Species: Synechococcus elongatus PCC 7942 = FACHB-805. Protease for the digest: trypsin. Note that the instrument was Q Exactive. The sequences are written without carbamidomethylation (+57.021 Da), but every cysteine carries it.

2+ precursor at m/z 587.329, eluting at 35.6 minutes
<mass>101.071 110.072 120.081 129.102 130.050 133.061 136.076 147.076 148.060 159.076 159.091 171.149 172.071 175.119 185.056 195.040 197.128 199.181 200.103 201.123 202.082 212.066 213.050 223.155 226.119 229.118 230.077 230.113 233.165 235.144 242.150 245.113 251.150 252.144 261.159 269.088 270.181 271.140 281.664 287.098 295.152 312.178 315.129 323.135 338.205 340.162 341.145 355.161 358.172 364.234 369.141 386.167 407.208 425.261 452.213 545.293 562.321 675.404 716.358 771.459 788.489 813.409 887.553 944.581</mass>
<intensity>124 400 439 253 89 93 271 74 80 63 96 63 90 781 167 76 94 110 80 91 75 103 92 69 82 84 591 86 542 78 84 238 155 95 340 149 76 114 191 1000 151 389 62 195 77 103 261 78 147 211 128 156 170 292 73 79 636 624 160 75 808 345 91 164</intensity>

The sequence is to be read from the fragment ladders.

The 2+ precursor at m/z 587.329 corresponds to a neutral mass of 1172.643 Da.

From the C-terminus, the y series, with water plus one proton (19.018) as its origin:
y1 175.119: +156.101 = R
y2 312.178: +137.059 = H
y3 425.261: +113.083 = L/I
y4 562.321: +137.060 = H
y5 675.404: +113.083 = L/I
y6 788.489: +113.085 = L/I
y7 887.553: +99.064 = V
y8 944.581: +57.028 = G
What remains between the final y ion and the whole peptide (MH+)? 229.07 = perhaps D + N (order unknown)

Take a proton (1.007) as the start and read the b series from the N-terminus:
b2 230.077: +229.070 = perhaps D + N (order unknown)
b3 287.098: +57.021 = G
b4 386.167: +99.069 = V

So far the sequence reads <gap 229.070>GVLLHLHR, with masses in place of the unread parts. Each L may be isoleucine.

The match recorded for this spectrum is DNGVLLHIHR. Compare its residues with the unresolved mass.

229.070 = DN (calculated 229.070)
Calculated mass 1172.641 Da; observed 1172.643 Da.

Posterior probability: 0.99
Assigned peaks: y1+ at 175.12, y2+ at 312.18, y3+ at 425.26, y4+ at 562.32, y5+ at 675.40, y5++ at 338.21, y6+ at 788.49, y7+ at 887.55, y8+ at 944.58, b2+ at 230.08, b3+ at 287.10, b4+ at 386.17, y2-NH3+ at 295.15, y4-NH3+ at 545.29, y6-NH3+ at 771.46, b2-H2O+ at 212.07, b2-NH3+ at 213.05, b3-H2O+ at 269.09, b4-NH3+ at 369.14, a2+ at 202.08, a4+ at 358.17, int. NG at 172.07, int. LH-CO at 223.16, int. LH at 251.15, int. GVL at 270.18, int. NGV at 271.14, int. LLH at 364.23, H immonium at 110.07